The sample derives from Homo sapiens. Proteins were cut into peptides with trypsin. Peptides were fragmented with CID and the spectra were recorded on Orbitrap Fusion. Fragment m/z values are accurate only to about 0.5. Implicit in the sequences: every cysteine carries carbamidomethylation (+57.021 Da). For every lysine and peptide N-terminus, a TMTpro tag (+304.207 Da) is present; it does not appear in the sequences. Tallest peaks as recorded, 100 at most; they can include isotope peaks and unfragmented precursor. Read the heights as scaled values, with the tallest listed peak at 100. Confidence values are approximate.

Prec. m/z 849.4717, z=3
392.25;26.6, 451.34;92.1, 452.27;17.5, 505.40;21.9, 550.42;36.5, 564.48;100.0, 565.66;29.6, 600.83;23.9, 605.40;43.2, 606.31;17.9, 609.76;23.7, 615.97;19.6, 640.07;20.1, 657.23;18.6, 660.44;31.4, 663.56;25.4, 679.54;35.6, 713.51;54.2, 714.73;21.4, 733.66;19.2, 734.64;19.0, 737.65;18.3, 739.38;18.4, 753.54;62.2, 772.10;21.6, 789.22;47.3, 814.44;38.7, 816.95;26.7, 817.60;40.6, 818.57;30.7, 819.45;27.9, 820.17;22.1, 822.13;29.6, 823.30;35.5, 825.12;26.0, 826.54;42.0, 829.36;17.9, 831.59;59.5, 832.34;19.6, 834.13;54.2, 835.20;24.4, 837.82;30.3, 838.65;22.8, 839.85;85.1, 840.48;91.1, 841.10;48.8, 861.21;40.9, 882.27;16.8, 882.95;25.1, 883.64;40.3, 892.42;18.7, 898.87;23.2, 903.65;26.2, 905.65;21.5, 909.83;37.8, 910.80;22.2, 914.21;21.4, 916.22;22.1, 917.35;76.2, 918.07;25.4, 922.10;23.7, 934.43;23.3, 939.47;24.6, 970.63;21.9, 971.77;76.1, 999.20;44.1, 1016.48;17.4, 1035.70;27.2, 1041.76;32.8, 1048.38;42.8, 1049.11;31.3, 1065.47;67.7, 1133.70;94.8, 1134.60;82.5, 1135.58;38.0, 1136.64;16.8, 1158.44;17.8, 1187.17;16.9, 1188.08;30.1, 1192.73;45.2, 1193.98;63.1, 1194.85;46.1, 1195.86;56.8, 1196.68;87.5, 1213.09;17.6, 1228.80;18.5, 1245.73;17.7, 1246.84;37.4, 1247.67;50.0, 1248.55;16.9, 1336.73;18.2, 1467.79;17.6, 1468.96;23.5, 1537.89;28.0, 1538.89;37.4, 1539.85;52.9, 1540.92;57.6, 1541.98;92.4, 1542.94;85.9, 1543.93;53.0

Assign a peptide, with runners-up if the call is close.
IVGYVGTSHTGEASGIYVK
ID confidence: 99%
Could also be: n/a

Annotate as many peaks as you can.
| m/z | ion |
|---|---|
| 451.34 | y1+ |
| 452.27 | y1+ 13C |
| 550.42 | y2+ |
| 600.83 | b9-H2O++ |
| 609.76 | b9++ |
| 660.44 | b10++ |
| 713.51 | y3+ |
| 733.66 | y11++ |
| 753.54 | b12++ |
| 789.22 | b13++ |
| 826.54 | y4+ |
| 832.34 | b14++ |
| 861.21 | b15++ |
| 883.64 | y5+ |
| 905.65 | y15++ |
| 917.35 | b16++ |
| 970.63 | y6+ |
| 999.20 | b17++ |
| 1041.76 | y7+ |
| 1048.38 | b18++ |
| 1065.47 | y18++ |

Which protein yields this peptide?
InaD-like protein (PATJ, Q8NI35), residues 380 to 398.